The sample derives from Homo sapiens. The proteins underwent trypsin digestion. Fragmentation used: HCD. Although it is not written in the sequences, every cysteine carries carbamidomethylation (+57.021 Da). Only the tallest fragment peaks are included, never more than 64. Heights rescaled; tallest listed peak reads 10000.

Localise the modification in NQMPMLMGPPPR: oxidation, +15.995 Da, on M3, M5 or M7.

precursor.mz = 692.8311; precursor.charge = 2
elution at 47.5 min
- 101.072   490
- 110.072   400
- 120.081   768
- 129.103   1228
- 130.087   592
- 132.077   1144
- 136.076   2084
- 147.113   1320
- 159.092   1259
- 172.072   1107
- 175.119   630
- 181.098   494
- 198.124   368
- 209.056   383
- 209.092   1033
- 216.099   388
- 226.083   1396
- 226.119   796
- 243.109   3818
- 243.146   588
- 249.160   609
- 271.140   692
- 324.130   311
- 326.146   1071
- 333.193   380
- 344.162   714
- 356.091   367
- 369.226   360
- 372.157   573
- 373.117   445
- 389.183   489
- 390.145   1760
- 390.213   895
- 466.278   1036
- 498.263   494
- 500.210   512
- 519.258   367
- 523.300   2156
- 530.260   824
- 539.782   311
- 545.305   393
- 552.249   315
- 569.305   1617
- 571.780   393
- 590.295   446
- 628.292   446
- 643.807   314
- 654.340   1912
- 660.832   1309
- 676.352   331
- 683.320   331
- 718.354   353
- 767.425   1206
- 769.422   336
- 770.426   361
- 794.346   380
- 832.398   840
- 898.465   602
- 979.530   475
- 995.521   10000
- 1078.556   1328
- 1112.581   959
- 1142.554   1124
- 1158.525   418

Result: site M3, NQM[+15.9949]PMLMGPPPR. Looking at b3 at 390.145, y8 at 898.465 and y9 at 995.521, the match is with M3, not with M5. The assignment to M3 agrees with b3 at 390.145, y6 at 654.340 and y9 at 995.521, while the assignment to M7 does not.

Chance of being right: 99%
Interpreted peaks: 101.07 is immonium Q; 175.12 is y1; 226.08 is b2-NH3; 243.11 is b2; 326.15 is b3-CH4SO; 369.23 is y3; 373.12 is b3-NH3; 390.15 is b3; 466.28 is y4; 498.26 is y9²⁺; 523.30 is y5; 539.78 is y10-CH4SO²⁺; 571.78 is y10²⁺; 654.34 is y6; 660.83 is prec-CH4SO²⁺; 767.43 is y7; 898.47 is y8; 995.52 is y9; 1078.56 is y10-CH4SO; 1142.55 is y10